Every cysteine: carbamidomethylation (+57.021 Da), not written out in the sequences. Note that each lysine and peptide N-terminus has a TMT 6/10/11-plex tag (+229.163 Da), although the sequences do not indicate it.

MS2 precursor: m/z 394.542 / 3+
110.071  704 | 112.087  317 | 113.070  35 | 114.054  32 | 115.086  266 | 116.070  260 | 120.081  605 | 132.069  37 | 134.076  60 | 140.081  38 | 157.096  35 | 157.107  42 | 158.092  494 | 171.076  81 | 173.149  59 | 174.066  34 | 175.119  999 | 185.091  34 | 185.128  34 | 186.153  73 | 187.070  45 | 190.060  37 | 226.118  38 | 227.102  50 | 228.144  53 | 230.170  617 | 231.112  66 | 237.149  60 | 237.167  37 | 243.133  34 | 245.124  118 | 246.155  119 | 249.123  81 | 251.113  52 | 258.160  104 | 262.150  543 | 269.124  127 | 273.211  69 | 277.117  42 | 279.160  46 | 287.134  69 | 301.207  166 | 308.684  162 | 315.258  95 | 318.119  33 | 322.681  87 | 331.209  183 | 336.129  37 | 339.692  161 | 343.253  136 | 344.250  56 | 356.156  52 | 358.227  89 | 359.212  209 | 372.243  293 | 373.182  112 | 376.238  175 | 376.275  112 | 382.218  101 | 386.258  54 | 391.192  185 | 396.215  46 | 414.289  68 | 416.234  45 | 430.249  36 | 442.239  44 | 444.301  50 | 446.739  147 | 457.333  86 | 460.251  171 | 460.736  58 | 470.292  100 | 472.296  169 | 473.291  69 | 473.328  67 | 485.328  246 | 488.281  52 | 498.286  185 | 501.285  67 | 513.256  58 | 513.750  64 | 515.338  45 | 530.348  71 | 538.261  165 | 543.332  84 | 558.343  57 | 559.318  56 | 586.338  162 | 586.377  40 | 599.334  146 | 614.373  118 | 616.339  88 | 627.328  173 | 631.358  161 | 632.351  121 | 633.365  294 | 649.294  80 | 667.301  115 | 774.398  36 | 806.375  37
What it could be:
* Q[Deamidated]REFESR 0.99
Modified residues: deamidation on Q1 | Matched intensity: 41% | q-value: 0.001 | From protein: Prelamin-A/C (LMNA, P02545) | Measured neutral mass: 1180.604 Da | Order not fixed by the main ion series: none
Assignments: 112.087 is imm(R-NH3), 120.081 is imm(F), 157.107 is y1-H2O, 158.092 is y1-NH3, 175.119 is y1, 230.170 is whole tag, 245.124 is y2-NH3, 258.160 is b2(2+), 262.150 is y2, 322.681 is b3(2+), 359.212 is b1, 373.182 is y3-H2O, 391.192 is y3, 396.215 is b4(2+), 460.736 is b5(2+), 498.286 is b2-NH3, 538.261 is y4, 627.328 is b3-NH3, 649.294 is y5-H2O, 667.301 is y5, 774.398 is b4-NH3, 806.375 is y6-NH3

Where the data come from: The sample was taken from Homo sapiens. The sample: strain: HuCCT1; material: biliary tract cancer cells; extract: whole proteome. The proteins were cleaved with trypsin. Note that the instrument was Q Exactive.